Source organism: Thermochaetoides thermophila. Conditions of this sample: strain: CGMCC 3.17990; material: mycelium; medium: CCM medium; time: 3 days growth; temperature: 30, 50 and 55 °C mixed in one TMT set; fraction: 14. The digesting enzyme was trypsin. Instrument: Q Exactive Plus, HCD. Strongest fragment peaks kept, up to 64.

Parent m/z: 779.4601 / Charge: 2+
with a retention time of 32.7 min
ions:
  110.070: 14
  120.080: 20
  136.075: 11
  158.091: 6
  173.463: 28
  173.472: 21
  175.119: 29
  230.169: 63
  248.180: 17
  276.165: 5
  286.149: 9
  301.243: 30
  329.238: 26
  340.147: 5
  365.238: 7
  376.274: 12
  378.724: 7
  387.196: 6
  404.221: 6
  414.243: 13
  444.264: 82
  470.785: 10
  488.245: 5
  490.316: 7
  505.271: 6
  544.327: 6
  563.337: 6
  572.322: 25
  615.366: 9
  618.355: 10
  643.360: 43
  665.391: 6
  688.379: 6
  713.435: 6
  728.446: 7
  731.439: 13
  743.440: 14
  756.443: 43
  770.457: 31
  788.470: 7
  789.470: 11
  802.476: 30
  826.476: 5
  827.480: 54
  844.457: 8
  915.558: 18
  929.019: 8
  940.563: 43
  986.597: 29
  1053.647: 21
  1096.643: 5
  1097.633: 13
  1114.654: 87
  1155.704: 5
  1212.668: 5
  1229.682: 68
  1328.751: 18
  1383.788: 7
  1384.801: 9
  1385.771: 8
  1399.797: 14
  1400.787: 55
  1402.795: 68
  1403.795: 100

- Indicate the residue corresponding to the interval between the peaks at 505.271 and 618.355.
  The separation is 113.084, consistent with leucine or isoleucine (L/I) at residue mass 113.084.

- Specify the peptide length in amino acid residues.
  Residue count: 13.

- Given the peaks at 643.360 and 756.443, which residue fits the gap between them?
  The gap amounts to 113.083; the matching residue is leucine or isoleucine (L/I) at residue mass 113.084.

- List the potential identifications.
  [+229.1629]-VN[+0.9840]QAIALLTTGAR
Assignment confidence: very high

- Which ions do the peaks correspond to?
  175.119 -> y1 | 404.221 -> y4 | 505.271 -> y5 | 618.355 -> y6 | 731.439 -> y7 | 802.476 -> y8 | 915.558 -> y9 | 986.597 -> y10 | 1114.654 -> y11 | 1229.682 -> y12 | 329.238 -> b1 | 444.264 -> b2 | 572.322 -> b3 | 643.360 -> b4 | 756.443 -> b5 | 827.480 -> b6 | 940.563 -> b7 | 1053.647 -> b8 | 1383.788 -> b12 | 158.091 -> y1-NH3 | 286.149 -> y3-NH3 | 387.196 -> y4-NH3 | 488.245 -> y5-NH3 | 713.435 -> y7-H2O | 1096.643 -> y11-H2O | 1097.633 -> y11-NH3 | 301.243 -> a1 | 544.327 -> a3 | 615.366 -> a4 | 728.446 -> a5 | 770.457 -> precursor-H2O^2 | 230.169 -> intact tag | 1384.801 -> b12+i

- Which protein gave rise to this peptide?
  40S ribosomal protein s5-like protein (CTHT_0015350, G0S1Z0, Chaetomium thermophilum), residues 155 to 167.